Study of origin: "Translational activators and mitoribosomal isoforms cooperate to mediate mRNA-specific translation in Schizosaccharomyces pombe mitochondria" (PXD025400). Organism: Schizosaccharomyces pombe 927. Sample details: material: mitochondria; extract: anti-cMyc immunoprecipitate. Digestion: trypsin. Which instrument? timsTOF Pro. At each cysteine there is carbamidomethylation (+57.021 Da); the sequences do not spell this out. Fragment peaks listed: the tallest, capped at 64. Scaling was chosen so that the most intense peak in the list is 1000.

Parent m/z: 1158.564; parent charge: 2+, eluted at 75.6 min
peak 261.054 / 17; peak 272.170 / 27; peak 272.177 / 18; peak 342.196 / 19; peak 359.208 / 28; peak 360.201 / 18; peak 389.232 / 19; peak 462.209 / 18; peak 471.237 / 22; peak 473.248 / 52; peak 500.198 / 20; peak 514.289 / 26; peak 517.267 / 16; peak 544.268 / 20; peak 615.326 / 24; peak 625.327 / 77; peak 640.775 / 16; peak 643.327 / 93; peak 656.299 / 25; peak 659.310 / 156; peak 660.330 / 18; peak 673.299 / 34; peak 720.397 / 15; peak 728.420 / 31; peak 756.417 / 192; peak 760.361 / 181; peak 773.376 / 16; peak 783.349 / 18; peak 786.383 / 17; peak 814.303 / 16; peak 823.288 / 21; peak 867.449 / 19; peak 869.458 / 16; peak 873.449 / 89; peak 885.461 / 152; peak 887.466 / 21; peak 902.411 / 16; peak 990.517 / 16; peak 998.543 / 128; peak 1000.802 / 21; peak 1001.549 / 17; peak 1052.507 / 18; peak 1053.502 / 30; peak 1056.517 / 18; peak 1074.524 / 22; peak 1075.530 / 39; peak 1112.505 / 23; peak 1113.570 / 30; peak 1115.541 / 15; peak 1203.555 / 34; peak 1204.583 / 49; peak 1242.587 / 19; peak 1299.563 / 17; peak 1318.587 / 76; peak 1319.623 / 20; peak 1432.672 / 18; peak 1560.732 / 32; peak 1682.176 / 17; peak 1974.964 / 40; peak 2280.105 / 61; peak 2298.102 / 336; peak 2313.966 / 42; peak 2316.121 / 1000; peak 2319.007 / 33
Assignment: IVEATELEIDESNLTGENSPR
Confidence: very strong
Calculated monoisotopic mass: 2315.1129 Da; Share of listed intensity explained: 68%; Cleavages seen: 15 of 20; Source protein: Calcium-transporting ATPase 1 (pmr1, O59868); Residues: 156-176; Protein's organism: Schizosaccharomyces pombe; Precursor neutral mass: 2315.113 Da; Residues the ladder does not order: I1-V2, A4-T5, S12-N13, G16-E17, P20-R21
Fragment annotation:
| m/z | ion |
|---|---|
| 2316.121 | precursor+ |
| 756.417 | b7+ |
| 760.361 | y7+ |
| 659.310 | y6+ |
| 885.461 | b8+ |
| 998.543 | b9+ |
| 643.327 | b6+ |
| 873.449 | y8+ |
| 625.327 | b6-H2O+ |
| 1318.587 | y12+ |
| 473.248 | y4+ |
| 1974.964 | y18+ |
| 1203.555 | y11+ |
| 1560.732 | y14+ |
| 728.420 | a7+ |
| 1113.570 | b10+ |
| 359.208 | y3+ |
| 272.170 | y2+ |
| 514.289 | b5+ |
| 1074.524 | y10+ |
| 867.449 | b8-H2O+ |
| 342.196 | b3+ |
| 1242.587 | b11+ |
| 1052.507 | y19++ |
| 1056.517 | y10-H2O+ |